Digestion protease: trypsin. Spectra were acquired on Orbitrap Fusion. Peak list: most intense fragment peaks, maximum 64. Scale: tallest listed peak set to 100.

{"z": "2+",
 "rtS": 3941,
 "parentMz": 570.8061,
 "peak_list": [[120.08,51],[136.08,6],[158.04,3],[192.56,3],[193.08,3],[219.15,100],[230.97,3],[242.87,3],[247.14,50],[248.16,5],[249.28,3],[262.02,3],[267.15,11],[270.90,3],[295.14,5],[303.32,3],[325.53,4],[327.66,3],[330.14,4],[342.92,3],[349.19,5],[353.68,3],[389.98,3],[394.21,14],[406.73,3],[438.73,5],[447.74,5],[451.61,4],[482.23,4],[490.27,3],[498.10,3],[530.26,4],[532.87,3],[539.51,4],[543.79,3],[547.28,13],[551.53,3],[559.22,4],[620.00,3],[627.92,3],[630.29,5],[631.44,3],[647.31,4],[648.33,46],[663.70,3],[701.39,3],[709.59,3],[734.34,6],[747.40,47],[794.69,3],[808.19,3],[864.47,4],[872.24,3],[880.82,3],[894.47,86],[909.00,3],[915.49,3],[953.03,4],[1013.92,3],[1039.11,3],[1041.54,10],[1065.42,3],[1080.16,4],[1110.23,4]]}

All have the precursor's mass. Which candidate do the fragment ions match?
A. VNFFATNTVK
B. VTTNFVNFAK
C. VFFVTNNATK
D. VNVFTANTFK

C; VFFVTNNATK.

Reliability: 99%
Assigned peaks: 120.08: F immonium; 219.15: a2; 247.14: b2; 248.16: y2; 267.15: internal FF-CO; 295.14: internal FF; 330.14: internal TNN; 394.21: b3; 438.73: y8-H2O^2; 447.74: y8^2; 530.26: y5-NH3; 547.28: y5; 648.33: y6; 747.40: y7; 894.47: y8; 1041.54: y9